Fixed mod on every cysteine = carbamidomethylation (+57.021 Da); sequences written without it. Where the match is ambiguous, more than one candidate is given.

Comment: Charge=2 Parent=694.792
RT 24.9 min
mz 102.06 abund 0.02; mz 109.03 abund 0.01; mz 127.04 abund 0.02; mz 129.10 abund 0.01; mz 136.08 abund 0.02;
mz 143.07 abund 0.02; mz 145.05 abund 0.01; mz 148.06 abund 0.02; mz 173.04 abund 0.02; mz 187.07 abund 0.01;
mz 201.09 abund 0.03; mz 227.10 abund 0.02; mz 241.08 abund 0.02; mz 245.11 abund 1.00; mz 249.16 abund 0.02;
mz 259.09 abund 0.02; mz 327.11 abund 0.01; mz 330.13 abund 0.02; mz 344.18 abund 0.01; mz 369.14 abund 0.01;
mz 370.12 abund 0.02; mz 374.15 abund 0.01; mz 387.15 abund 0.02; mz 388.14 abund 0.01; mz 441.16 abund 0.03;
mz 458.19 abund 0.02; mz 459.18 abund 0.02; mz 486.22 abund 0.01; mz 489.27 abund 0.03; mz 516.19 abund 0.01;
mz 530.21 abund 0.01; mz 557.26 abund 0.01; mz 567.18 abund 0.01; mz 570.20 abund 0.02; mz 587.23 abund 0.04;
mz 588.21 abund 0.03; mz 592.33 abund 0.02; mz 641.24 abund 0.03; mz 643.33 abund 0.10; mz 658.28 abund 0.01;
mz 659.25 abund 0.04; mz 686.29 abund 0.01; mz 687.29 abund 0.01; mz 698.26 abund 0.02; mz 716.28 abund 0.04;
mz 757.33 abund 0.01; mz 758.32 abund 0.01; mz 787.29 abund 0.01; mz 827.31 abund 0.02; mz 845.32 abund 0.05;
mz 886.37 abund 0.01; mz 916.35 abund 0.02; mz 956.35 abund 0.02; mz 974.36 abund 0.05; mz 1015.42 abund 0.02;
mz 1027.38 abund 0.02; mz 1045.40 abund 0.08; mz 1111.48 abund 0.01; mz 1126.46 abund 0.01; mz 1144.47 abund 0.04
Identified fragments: 148.06 is y1 +E, 245.11 is y2 +P, 344.18 is y3 +V, 259.09 is b2 +EE, 388.14 is b3 +E, 459.18 is b4 +A, 588.21 is b5 +E, 659.25 is b6 +A, 716.28 is b7 +G, 845.32 is b8 +E, 974.36 is b9 +E, 1045.40 is b10 +A, 1144.47 is b11 +V, 227.10 is y2-H2O, 241.08 is b2-H2O, 370.12 is b3-H2O, 441.16 is b4-H2O, 570.20 is b5-H2O, 641.24 is b6-H2O, 698.26 is b7-H2O, 827.31 is b8-H2O, 956.35 is b9-H2O, 1027.38 is b10-H2O, 1126.46 is b11-H2O, 102.06 is a1, 187.07 is internal GE, 201.09 is internal EA, 330.13 is internal EEA, 387.15 is internal EAGE
Top hit: EEEAEAGEEAVPE - 0.99
Formula: C56H85N13O28 | Share of listed intensity explained: 75% | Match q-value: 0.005 | Neutral mass: 1387.569 Da | Residues the ladder does not order: none

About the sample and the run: The sample was obtained from Homo sapiens. Sample conditions: genotype: wild type. Protease treatment was omitted before the peptides were measured. Acquired on Orbitrap Exploris 480.